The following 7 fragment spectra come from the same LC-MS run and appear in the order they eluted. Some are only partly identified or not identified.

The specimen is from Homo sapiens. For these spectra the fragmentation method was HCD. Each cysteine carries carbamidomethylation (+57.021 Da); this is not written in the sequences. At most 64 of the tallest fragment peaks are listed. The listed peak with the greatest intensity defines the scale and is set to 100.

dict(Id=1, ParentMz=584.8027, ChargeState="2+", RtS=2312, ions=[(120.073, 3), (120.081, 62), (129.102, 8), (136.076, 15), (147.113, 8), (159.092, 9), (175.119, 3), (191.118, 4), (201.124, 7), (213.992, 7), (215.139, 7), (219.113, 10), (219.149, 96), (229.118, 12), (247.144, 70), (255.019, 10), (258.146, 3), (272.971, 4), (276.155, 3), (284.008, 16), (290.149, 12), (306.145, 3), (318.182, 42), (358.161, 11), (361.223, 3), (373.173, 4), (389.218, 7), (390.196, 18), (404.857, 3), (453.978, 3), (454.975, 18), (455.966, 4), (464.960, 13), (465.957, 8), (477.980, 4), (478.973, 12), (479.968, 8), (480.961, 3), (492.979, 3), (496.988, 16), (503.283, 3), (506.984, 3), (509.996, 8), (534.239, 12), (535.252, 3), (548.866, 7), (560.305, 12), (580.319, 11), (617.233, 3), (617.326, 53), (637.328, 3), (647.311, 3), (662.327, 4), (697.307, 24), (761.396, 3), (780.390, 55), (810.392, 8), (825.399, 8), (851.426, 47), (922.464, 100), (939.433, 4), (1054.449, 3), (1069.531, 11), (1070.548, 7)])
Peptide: VFAAYGGLNEK, high, 99%
Mods: none
Elemental formula: C54H81N13O16
Bond coverage: 10 of 10
Peaks accounted for: imm F at 120.081, y1-H2O at 129.102, imm Y at 136.076, y1 at 147.113, internal-FA-CO at 191.118, internal-FA at 219.113, a2 at 219.149, b2 at 247.144, y2-H2O at 258.146, y2 at 276.155, internal-FAA at 290.149, internal-AAY at 306.145, b3 at 318.182, a4 at 361.223, y3-NH3 at 373.173, b4 at 389.218, y3 at 390.196, y4 at 503.283, y5 at 560.305, y6 at 617.326, b8-H2O at 761.396, y7 at 780.390, y8 at 851.426, y9 at 922.464, y10 at 1069.531

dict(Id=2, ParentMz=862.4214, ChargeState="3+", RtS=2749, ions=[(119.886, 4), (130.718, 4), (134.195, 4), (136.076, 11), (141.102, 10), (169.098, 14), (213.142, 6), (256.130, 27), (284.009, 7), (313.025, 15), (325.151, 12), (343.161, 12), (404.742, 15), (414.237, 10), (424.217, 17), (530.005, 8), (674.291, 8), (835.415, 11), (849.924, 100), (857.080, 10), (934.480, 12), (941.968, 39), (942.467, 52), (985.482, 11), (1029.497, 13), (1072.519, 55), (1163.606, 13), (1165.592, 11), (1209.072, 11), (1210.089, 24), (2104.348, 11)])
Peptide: PASSVSSSPSPPFGHSAAVSPTFMPR, fairly high, 90%
Mods: none
Elemental formula: C114H173N31O36S
Bond coverage: 9 of 25
Peaks accounted for: a2 at 141.102, b2 at 169.098, b3 at 256.130, b4-H2O at 325.151, b4 at 343.161, b5-H2O at 424.217, y7 at 835.415, y16²⁺ at 849.924, y8 at 934.480, y18²⁺ at 941.968, y18²⁺ iso1 at 942.467, y19²⁺ at 985.482, y21²⁺ at 1072.519, y24²⁺ at 1209.072

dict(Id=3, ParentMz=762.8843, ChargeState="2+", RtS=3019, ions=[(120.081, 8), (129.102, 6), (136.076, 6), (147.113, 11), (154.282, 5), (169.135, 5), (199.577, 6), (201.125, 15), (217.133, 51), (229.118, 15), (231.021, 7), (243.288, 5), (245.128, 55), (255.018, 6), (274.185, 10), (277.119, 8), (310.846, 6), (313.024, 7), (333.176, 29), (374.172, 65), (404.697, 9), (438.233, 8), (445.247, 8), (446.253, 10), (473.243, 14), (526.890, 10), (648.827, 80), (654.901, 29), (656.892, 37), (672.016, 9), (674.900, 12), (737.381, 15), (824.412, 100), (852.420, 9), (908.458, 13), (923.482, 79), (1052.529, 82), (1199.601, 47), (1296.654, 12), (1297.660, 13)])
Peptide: IDPFEVSYQIGEK, high, 99%
Mods: none
Elemental formula: C70H105N15O23
Bond coverage: 9 of 12
Peaks accounted for: imm F at 120.081, y1-H2O at 129.102, imm Y at 136.076, y1 at 147.113, a2 at 201.125, internal-PF-CO at 217.133, b2 at 229.118, internal-PF at 245.128, internal-FE at 277.119, y3 at 333.176, internal-PFE at 374.172, a4 at 445.247, y4 at 446.253, b4 at 473.243, y11²⁺ at 648.827, y6 at 737.381, y7 at 824.412, y8 at 923.482, y9 at 1052.529, y10 at 1199.601, y11 at 1296.654, y11 iso1 at 1297.660

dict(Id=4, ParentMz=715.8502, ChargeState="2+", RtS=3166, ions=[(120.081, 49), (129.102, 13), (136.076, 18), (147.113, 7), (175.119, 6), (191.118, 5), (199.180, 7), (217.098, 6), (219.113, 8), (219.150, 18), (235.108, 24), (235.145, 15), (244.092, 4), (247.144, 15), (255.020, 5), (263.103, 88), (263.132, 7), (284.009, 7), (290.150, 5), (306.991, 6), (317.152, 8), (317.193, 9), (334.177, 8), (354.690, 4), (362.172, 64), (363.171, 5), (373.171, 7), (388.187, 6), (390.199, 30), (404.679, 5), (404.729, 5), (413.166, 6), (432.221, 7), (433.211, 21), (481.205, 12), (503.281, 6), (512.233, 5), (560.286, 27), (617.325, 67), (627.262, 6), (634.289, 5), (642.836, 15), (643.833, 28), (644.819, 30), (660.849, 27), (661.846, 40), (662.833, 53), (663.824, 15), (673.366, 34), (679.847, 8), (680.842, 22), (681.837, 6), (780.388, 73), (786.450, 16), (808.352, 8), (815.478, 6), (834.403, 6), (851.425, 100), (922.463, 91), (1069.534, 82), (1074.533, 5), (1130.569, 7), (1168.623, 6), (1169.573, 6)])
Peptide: FDVFAAYGGLNEK, high, 99%
Mods: none
Elemental formula: C67H95N15O20
Bond coverage: 9 of 12
Peaks accounted for: imm F at 120.081, y1-H2O at 129.102, imm Y at 136.076, y1 at 147.113, internal-FA-CO at 191.118, internal-FA at 219.113, internal-VF-CO at 219.150, a2 at 235.108, internal-NE at 244.092, internal-VF at 247.144, b2 at 263.103, internal-FAA at 290.150, a3 at 334.177, b3 at 362.172, y3-NH3 at 373.171, y3 at 390.199, internal-DVFA at 433.211, y4 at 503.281, y6 at 617.325, y7 at 780.388, y8-NH3 at 834.403, y8 at 851.425, y9 at 922.463, y10 at 1069.534

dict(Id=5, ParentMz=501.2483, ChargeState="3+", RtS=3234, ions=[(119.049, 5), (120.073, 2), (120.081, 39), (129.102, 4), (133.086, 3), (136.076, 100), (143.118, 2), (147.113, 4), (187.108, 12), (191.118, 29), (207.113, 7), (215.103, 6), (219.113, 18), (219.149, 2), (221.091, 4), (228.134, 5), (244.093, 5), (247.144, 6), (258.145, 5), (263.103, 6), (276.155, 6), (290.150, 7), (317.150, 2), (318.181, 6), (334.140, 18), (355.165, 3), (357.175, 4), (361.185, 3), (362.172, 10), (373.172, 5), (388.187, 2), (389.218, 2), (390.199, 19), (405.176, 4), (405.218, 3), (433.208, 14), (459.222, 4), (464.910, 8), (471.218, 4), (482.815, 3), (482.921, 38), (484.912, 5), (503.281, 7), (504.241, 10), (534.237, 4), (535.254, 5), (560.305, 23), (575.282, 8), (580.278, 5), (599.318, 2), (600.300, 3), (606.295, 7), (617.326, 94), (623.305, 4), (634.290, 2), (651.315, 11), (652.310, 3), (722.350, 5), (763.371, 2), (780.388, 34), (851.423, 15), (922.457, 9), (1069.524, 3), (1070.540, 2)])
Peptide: AFDVFAAYGGLNEK, high, 99%
Mods: none
Elemental formula: C70H100N16O21
Bond coverage: 12 of 13
Peaks accounted for: imm F at 120.081, y1-H2O at 129.102, imm Y at 136.076, y1 at 147.113, internal-DV-CO at 187.108, a2 at 191.118, internal-DV at 215.103, b2 at 219.113, internal-VF-CO at 219.149, internal-YG at 221.091, internal-LN at 228.134, internal-NE at 244.093, internal-VF at 247.144, y2-H2O at 258.145, internal-FD at 263.103, y2 at 276.155, internal-FAA at 290.150, internal-VFA at 318.181, b3 at 334.140, internal-LNE at 357.175, internal-FDV at 362.172, y3-NH3 at 373.172, internal-VFAA at 389.218, y3 at 390.199, b4 at 433.208, y4 at 503.281, y5 at 560.305, b5 at 580.278, y6-H2O at 599.318, y6-NH3 at 600.300, y6 at 617.326, b6 at 651.315, b7 at 722.350, y7 at 780.388, y8 at 851.423, y9 at 922.457, y10 at 1069.524

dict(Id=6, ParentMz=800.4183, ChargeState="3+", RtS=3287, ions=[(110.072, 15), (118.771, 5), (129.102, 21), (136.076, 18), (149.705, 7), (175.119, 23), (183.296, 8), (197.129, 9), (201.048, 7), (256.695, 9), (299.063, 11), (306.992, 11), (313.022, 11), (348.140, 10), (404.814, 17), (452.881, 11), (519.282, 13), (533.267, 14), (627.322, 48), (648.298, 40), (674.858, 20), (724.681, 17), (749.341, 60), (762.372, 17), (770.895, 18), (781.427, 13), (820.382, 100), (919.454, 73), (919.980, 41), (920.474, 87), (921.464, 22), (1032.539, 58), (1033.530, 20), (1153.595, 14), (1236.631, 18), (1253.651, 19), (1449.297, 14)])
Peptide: VPPSINTTNIDTLLVATDQTER selected as M+1, medium, 80%; alternatively VPPSINTTN[Deamidated]IDTLLVATDQTER, very low, 5%
Peaks accounted for for the first candidate: y1 at 175.119, b2 at 197.129, y4 at 533.267, y5 at 648.298, y6 at 749.341, y7 at 820.382, y8 at 919.454, y9 at 1032.539, b12-NH3 at 1236.631, b12 at 1253.651

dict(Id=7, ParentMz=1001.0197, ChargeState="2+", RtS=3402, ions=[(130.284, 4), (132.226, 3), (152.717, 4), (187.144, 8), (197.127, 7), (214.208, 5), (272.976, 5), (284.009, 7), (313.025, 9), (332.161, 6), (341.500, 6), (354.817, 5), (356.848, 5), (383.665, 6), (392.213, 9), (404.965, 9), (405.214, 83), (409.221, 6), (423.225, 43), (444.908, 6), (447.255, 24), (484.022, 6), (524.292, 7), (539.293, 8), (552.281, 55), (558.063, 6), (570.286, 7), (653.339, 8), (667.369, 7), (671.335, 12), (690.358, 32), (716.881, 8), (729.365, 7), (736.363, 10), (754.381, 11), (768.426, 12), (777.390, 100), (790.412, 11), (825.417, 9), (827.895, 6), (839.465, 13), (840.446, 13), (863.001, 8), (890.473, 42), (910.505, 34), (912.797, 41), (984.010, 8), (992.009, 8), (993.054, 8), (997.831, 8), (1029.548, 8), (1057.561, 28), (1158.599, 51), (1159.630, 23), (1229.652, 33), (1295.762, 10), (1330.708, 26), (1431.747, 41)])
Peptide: [Gln->pyro-Glu]-QPLTFTTATFAATKFGSTK, high, 99%
Mods: cyclisation to pyroglutamate on the N-terminus
Elemental formula: C93H141N21O28
Bond coverage: 13 of 18
Peaks accounted for: y4 at 392.213, b4-H2O at 405.214, b4 at 423.225, y5 at 539.293, b5-H2O at 552.281, b5 at 570.286, b6-H2O at 653.339, y6 at 667.369, b6 at 671.335, b7-H2O at 754.381, y7 at 768.426, b8-H2O at 825.417, y8 at 839.465, y16²⁺ at 840.446, y9 at 910.505, precursor-H2O²⁺ at 992.009, y10 at 1057.561, y11 at 1158.599, y12 at 1229.652, y13 at 1330.708, y14 at 1431.747